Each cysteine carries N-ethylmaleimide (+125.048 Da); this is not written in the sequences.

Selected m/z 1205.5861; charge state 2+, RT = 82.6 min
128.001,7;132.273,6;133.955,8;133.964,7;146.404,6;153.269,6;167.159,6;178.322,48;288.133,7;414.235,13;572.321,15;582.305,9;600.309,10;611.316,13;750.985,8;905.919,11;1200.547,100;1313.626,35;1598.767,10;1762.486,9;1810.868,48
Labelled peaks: {"y11": 1200.547, "y12": 1313.626, "y14": 1598.767, "y16": 1810.868, "y16^2": 905.919, "b4": 414.235, "b5": 600.309, "b5-H2O": 582.305, "TW internal": 288.133, "PDWVL internal": 611.316}
Call: LAQTWPDWVLPNAQANDDVEK (0.90)
Mods: none | Formula: C108H160N28O35 | Error: -1.0 ppm | Neutral mass: 2409.158 Da | Order taken from the database: L1-T4, P6-D7, W8-V9, P11-K21

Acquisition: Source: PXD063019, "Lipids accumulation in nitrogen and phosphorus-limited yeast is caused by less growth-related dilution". Species listed for the study: Yarrowia lipolytica and Rhodotorula toruloides. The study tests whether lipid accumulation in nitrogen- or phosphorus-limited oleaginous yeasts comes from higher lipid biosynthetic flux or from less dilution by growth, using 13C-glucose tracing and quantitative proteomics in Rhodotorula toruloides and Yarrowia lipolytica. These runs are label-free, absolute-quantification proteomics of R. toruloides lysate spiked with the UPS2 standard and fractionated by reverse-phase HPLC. Recorded for this sample: strain: IFO0880; material: cells; method: label-free data-dependent acquisition, Orbitrap Fusion Lumos. Cleavage enzyme: trypsin. Dissociation method: HCD.